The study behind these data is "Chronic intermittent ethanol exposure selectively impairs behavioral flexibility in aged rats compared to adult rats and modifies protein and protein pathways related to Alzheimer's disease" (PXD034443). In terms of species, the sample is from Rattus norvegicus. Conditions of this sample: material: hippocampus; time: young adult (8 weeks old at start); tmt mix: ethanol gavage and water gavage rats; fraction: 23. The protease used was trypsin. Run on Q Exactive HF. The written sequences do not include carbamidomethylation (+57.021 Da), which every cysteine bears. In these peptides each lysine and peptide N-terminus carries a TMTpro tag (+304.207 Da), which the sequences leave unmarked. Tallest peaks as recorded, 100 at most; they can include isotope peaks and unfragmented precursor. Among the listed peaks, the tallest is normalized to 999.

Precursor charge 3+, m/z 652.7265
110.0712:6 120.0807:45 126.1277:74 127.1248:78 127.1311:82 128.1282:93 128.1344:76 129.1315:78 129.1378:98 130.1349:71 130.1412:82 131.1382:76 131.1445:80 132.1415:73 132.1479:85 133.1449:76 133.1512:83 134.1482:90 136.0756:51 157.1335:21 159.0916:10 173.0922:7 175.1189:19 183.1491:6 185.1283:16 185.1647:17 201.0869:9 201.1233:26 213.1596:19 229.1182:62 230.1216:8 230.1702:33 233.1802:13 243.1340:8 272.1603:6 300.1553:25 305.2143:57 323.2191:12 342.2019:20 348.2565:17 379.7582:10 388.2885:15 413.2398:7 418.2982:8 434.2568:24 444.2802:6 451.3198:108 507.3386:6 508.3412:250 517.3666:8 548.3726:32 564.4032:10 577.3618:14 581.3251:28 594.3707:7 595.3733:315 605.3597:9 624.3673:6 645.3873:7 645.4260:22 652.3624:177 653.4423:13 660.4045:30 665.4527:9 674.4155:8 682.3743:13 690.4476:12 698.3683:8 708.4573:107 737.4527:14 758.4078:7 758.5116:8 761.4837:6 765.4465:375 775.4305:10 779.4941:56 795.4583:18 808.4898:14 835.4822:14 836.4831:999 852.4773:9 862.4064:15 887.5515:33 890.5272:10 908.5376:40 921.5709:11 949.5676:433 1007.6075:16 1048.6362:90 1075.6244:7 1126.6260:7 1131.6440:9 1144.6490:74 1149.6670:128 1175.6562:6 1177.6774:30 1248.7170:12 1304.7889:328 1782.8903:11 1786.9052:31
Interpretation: EFALAIVEALSGK (confidence 99%)
Mods: only the fixed ones; Chemical formula: C78[13C]14H152N16[15N]4O25; Mass error: -0.6 ppm; Intensity explained: 78%; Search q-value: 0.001; Termini: one end was not made by the enzyme; Residues whose order the peaks leave open: A3-L4
What each peak is:
- 120.08: immonium F
- 126.13: reporter
- 127.12: reporter
- 127.13: reporter
- 128.13: reporter
- 128.13: reporter
- 129.13: reporter
- 129.14: reporter
- 130.13: reporter
- 130.14: reporter
- 131.14: reporter
- 131.14: reporter
- 132.14: reporter
- 132.15: reporter
- 133.14: reporter
- 133.15: reporter
- 134.15: reporter
- 157.13: int(AL-CO)
- 173.09: int(EA-CO)
- 185.13: int(AL)
- 185.16: int(IV-CO)
- 201.09: int(EA)
- 201.12: int(LS)
- 213.16: int(IV)
- 229.12: int(VE)
- 230.12: int(VE) 13C
- 272.16: int(ALS)
- 300.16: int(VEA)
- 305.21: tag ion
- 342.20: int(IVE)
- 413.24: int(AIVE)
- 434.26: b1
- 451.32: y1
- 508.34: y2
- 577.36: y3-H2O
- 581.33: b2
- 595.37: y3
- 624.37: a3
- 690.45: y4-H2O
- 708.46: y4
- 737.45: a4
- 761.48: y5-H2O
- 765.45: b4
- 779.49: y5
- 808.49: a5
- 836.48: b5
- 890.53: y6-H2O
- 908.54: y6
- 921.57: a6
- 949.57: b6
- 1007.61: y7
- 1048.64: b7
- 1177.68: b8
- 1248.72: b9